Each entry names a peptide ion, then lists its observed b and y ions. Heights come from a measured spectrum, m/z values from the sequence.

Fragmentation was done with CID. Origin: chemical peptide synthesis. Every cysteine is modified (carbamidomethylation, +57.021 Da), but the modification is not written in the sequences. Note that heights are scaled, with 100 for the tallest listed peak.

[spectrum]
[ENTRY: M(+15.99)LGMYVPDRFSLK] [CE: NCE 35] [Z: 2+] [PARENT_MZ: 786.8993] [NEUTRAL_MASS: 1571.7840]
Mass & RA & label \\
260.197 & 2 & y2 \\
261.127 & 7 & b2 \\
318.148 & 11 & b3 \\
347.229 & 2 & y3 \\
431.743 & 2 & y7^2+ \\
449.189 & 5 & b4 \\
481.277 & 3 & y8^2+ \\
494.297 & 5 & y4 \\
540.254 & 2 & b9^2+ \\
562.809 & 2 & y9^2+ \\
612.252 & 9 & b5 \\
613.788 & 5 & b10^2+ \\
628.329 & 4 & y10^2+ \\
650.398 & 30 & y5 \\
656.840 & 11 & y11^2+ \\
657.305 & 10 & b11^2+ \\
711.320 & 20 & b6 \\
713.382 & 7 & y12^2+ \\
765.425 & 18 & y6 \\
808.373 & 1 & b7 \\
862.478 & 100 & y7 \\
923.400 & 7 & b8 \\
961.547 & 27 & y8 \\
1079.501 & 3 & b9 \\
1124.610 & 22 & y9 \\
1226.570 & 2 & b10 \\
1255.650 & 4 & y10 \\
1312.672 & 11 & y11 \\
1313.602 & 12 & b11 \\
1425.756 & 2 & y12 \\
1426.686 & 9 & b12 \\

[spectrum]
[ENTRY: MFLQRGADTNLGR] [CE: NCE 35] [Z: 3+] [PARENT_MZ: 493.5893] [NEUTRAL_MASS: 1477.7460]
Mass & RA & label \\
279.116 & 10 & b2 \\
338.684 & 1 & b5^2+ \\
345.224 & 2 & y3 \\
392.200 & 2 & b3 \\
402.713 & 2 & b7^2+ \\
459.267 & 2 & y4 \\
460.226 & 4 & b8^2+ \\
480.254 & 3 & y9^2+ \\
544.284 & 17 & y10^2+ \\
560.315 & 3 & y5 \\
567.772 & 1 & b10^2+ \\
600.826 & 100 & y11^2+ \\
624.314 & 1 & b11^2+ \\
674.360 & 47 & y12^2+ \\
675.342 & 8 & y6 \\
676.360 & 1 & b5 \\

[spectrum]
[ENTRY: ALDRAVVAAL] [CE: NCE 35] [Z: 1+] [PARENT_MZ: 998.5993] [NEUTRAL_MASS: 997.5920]
Mass & RA & label \\
456.257 & 8 & b4 \\
527.294 & 3 & b5 \\
626.362 & 6 & b6 \\
699.451 & 100 & y7 \\
725.430 & 10 & b7 \\
796.468 & 17 & b8 \\
814.478 & 6 & y8 \\
867.505 & 28 & b9 \\
927.562 & 1 & y9 \\